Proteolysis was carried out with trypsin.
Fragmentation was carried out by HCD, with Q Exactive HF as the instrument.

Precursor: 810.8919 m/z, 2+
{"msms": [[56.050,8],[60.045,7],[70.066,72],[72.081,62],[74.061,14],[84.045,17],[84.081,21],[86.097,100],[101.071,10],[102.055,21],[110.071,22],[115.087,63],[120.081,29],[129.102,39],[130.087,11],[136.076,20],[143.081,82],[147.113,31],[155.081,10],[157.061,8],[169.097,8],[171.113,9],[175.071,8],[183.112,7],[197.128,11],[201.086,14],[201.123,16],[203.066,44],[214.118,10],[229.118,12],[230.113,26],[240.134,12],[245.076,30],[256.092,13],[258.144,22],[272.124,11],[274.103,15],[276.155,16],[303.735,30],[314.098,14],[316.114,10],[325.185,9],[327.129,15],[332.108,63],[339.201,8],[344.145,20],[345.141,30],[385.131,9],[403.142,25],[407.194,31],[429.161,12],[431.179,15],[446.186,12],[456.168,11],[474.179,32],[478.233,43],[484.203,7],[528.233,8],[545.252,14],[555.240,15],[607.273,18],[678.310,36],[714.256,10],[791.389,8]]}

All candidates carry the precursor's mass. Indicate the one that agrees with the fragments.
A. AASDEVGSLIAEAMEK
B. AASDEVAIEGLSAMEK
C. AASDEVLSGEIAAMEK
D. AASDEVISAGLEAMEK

Option A: AASDEVGSLIAEAMEK. How many b and y ions match? 11 for A, 8 for B, 9 for C and 9 for D.

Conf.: high
Ions assigned:
- 60.045: immonium S
- 72.081: immonium V
- 84.045: immonium E-H2O
- 84.081: immonium K-NH3
- 86.097: immonium L/I
- 102.055: immonium E
- 115.087: a2+
- 129.102: y1-H2O+
- 130.087: y1-NH3+
- 143.081: b2+
- 147.113: y1+
- 175.071: int. SD-CO
- 183.112: int. SL-H2O
- 201.086: int. AE
- 201.123: int. SL
- 203.066: int. SD
- 229.118: int. EV
- 230.113: b3+
- 245.076: int. DE
- 256.092: int. ASD-H2O
- 258.144: y2-H2O+
- 272.124: int. AEA
- 274.103: int. ASD
- 276.155: y2+
- 314.098: int. SDE-H2O
- 327.129: b4-H2O+
- 332.108: int. SDE
- 344.145: int. DEV
- 345.141: b4+
- 403.142: int. ASDE
- 407.194: y3+
- 431.179: int. SDEV
- 446.186: a5+
- 456.168: b5-H2O+
- 474.179: b5+
- 478.233: y4+
- 555.240: b6-H2O+
- 607.273: y5+
- 678.310: y6+
- 791.389: y7+